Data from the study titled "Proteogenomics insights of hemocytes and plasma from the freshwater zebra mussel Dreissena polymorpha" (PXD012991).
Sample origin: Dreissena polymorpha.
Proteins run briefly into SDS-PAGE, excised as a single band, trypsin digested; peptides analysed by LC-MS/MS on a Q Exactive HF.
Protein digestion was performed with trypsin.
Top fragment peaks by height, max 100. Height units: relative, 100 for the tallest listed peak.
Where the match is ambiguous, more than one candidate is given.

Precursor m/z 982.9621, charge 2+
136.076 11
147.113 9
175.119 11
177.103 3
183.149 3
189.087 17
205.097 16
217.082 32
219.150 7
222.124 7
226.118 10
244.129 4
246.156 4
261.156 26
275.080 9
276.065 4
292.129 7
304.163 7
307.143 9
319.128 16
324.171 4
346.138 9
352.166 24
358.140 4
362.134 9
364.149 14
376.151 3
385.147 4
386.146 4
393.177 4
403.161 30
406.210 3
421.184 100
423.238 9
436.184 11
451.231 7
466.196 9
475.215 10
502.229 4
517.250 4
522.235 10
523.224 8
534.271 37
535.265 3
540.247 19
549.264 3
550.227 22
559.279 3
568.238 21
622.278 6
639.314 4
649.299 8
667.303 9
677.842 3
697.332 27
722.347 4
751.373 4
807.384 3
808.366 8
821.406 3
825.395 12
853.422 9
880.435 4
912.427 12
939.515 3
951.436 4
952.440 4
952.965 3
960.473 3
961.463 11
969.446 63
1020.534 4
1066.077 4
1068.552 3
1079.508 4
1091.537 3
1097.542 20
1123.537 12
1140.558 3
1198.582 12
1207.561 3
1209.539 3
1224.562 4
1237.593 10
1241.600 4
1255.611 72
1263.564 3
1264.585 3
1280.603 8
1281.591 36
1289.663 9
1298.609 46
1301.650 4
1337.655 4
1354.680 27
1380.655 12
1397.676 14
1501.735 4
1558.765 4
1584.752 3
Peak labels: none
Peptide: none found